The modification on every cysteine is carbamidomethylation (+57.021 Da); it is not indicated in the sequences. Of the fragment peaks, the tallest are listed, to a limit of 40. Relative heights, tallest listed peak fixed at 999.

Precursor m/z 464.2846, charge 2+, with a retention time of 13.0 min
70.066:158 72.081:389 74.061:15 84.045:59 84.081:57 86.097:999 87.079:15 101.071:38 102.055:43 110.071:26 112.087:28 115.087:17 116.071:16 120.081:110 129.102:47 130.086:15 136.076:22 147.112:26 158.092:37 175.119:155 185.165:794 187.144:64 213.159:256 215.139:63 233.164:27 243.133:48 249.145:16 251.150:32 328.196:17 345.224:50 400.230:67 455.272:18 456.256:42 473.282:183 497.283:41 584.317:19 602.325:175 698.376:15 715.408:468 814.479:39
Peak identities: 72.081: Imm-V; 84.045: Imm-E-H2O; 86.097: Imm-L/I; 101.071: Imm-Q; 102.055: Imm-E; 112.087: Imm-R-NH3; 158.092: y1-NH3; 175.119: y1; 185.165: a2; 213.159: b2; 215.139: internal-LE-CO; 243.133: internal-LE; 328.196: y3-NH3; 345.224: y3; 455.272: y4-H2O; 456.256: y4-NH3; 473.282: y4; 584.317: y5-H2O; 602.325: y5; 698.376: y6-NH3; 715.408: y6; 814.479: y7
Peptide call: LVLEQGLR (prob. 99%)
Modified residues: none
Chemical formula: C41H74N12O12
Calculated monoisotopic mass: 926.5549 Da
Mass error: -0.3 ppm
Share of listed intensity explained: 84%
Protein: Hydroxymethylglutaryl-CoA synthase, mitochondrial (Hmgcs2, P54869)
Residues: 224-231
Taxon: Mus musculus
Precursor neutral mass: 926.555 Da

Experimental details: Sample organism: Mus musculus. Sample conditions: strain: C57BL/6; material: liver; health: healthy adult male; extract: tryptic and Lys-C peptides. Enzyme: trypsin. Run on Q Exactive.